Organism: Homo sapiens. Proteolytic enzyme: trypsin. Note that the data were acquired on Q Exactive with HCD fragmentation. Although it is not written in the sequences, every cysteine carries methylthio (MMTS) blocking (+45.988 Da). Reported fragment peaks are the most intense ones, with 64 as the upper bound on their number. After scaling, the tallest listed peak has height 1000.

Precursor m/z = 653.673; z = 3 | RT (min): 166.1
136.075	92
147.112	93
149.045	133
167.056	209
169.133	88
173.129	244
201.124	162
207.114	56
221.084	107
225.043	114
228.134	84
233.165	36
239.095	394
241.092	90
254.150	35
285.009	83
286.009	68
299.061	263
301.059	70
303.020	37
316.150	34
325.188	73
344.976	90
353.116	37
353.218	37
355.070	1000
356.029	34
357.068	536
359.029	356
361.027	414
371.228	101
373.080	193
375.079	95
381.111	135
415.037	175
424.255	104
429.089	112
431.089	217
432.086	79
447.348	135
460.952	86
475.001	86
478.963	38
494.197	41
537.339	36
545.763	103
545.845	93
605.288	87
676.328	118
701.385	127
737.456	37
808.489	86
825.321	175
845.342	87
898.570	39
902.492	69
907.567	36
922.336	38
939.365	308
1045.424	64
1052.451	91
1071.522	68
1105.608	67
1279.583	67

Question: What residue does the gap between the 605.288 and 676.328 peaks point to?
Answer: The gap comes to 71.040. The residue that fits is alanine (A), residue mass 71.037.

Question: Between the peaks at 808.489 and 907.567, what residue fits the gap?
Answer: Taking the difference yields 99.078, in agreement with valine (V), residue mass 99.068.

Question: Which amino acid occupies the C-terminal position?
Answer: It is lysine (K).

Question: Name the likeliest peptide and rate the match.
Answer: ISLGLPVGAVINCADNTGAK
Certainty: confident, 99%

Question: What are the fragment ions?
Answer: y1 (147.112) | a2 (173.129) | b2 (201.124) | b4-H2O (353.218) | b4 (371.228) | y6 (605.288) | y7 (676.328) | b8 (737.456) | b9 (808.489) | y8 (825.321) | b10 (907.567) | y9-NH3 (922.336) | y9 (939.365) | y10 (1052.451) | y13 (1279.583)